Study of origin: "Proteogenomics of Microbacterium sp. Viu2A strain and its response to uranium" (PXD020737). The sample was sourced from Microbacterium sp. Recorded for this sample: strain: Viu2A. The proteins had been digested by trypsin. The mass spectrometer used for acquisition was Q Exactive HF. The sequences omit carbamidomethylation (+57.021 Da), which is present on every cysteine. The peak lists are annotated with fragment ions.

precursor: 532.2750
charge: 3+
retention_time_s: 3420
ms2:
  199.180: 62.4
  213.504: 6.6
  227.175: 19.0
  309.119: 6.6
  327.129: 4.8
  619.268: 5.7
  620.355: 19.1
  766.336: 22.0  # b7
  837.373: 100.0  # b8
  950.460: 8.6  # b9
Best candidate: (pyro)-QELSMPPAIEAAQVK
Estimated probability: 60%
Measured neutral mass: 1593.803 Da